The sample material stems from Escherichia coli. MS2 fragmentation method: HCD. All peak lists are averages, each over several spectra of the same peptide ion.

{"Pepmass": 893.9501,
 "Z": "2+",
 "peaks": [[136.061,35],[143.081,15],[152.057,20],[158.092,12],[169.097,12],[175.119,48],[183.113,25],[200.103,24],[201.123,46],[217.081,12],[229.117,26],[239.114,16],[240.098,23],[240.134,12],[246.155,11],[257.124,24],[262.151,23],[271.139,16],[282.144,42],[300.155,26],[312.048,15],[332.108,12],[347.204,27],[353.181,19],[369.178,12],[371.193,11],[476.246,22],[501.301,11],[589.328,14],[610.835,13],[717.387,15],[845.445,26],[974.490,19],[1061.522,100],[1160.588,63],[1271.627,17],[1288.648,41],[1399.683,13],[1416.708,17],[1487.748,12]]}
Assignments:
- y1 +R, 175.119
- y2 +A, 246.155
- y3 +T, 347.204
- y4 +E, 476.246
- y5 +L, 589.328
- y6 +Q, 717.387
- y7 +Q, 845.445
- y8 +D[Methyl], 974.490
- y9 +S, 1061.522
- y10 +V, 1160.588
- y11 +Q, 1288.648
- y12 +Q, 1416.708
- y13 +A, 1487.748
- b2 +EV, 229.117
- b3 +A, 300.155
- b4 +A, 371.193
- y1-NH3, 158.092
- y11-NH3, 1271.627
- y12-NH3, 1399.683
- b3-H2O, 282.144
- b4-H2O, 353.181
- a2, 201.123
- int AA, 143.081
- int AQ, 200.103
- int SD[Methyl], 217.081
- int QQ, 257.124
- int AAQ, 271.139
Sequence: EVAAQQVSD[Methyl]QQLETAR
Chance of being right: 99%
Modifications: methylation on D9
Formula: C73H123N23O29
Source protein: Asparagine synthetase B [glutamine-hydrolyzing] (asnB, P22106)
Residues: 467-482
Stretches of unproven order: E1-V2